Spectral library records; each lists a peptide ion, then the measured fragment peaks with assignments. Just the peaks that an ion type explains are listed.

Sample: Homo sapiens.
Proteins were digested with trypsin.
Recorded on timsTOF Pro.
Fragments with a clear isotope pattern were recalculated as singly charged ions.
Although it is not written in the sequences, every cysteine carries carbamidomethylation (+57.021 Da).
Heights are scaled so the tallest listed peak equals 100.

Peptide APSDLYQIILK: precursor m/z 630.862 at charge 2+
228.131 ... 2 <a3>
260.196 ... 4 <y2>
300.118 ... 3 <internal-PSD>
373.281 ... 12 <y3>
413.204 ... 14 <internal-PSDL>
456.244 ... 5 <a5>
484.241 ... 13 <b5>
486.359 ... 4 <y4>
518.298 ... 12 <internal-LYQI>
520.243 ... 5 <internal-DLYQ>
586.341 ... 9 <y10-H2O++>
614.433 ... 11 <y5>
704.327 ... 10 <internal-PSDLYQ>
775.359 ... 8 <b7>
777.493 ... 29 <y6>
888.453 ... 6 <b8>
890.568 ... 13 <y7>
1001.514 ... 10 <b9>
1005.599 ... 16 <y8>
1074.630 ... 8 <y9-H2O>
1092.629 ... 58 <y9>
1189.683 ... 100 <y10>
P(correct): 0.99